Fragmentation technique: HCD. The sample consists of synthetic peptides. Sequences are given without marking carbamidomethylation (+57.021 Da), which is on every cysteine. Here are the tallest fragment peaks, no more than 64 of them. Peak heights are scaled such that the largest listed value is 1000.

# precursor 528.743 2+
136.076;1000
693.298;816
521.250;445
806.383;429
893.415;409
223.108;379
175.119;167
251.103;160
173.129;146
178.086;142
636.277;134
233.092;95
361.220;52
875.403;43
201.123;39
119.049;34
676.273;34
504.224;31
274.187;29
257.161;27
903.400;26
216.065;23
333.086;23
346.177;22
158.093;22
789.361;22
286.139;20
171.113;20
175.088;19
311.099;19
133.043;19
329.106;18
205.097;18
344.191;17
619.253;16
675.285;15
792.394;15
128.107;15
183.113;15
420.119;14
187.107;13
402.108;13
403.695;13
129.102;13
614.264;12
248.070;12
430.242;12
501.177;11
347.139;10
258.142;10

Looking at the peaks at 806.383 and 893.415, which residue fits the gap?
Peak-to-peak difference 87.032; matches serine (S), residue mass 87.032.

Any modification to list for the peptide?
No, there is none to report.

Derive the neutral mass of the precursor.
1055.471 Da, obtained as 2 × (m/z − 1.00728).

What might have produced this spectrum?
YSLGDCSVR [firm]

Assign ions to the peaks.
* 133.043 = imm C(cam)
* 136.076 = imm Y
* 158.093 = y1-NH3+
* 171.113 = int. LG
* 173.129 = int. SL-CO
* 175.119 = y1+
* 183.113 = int. SL-H2O
* 187.107 = int. SV
* 201.123 = int. SL
* 223.108 = a2+
* 233.092 = b2-H2O+
* 248.070 = int. CS
* 251.103 = b2+
* 257.161 = y2-NH3+
* 274.187 = y2+
* 286.139 = int. LGD
* 333.086 = int. GDC
* 344.191 = y3-NH3+
* 346.177 = b3-H2O+
* 347.139 = int. CSV
* 361.220 = y3+
* 403.695 = y7++
* 420.119 = int. GDCS
* 504.224 = y4-NH3+
* 521.250 = y4+
* 619.253 = y5-NH3+
* 636.277 = y5+
* 675.285 = y6-H2O+
* 676.273 = y6-NH3+
* 693.298 = y6+
* 789.361 = y7-NH3+
* 806.383 = y7+
* 875.403 = y8-H2O+
* 893.415 = y8+

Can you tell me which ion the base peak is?
The peak at m/z 136.076 is the ion imm Y, which here means the immonium ion of tyrosine.

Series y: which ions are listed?
y1, y2, y3, y4, y5, y6, y7 and y8.

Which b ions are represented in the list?
b2.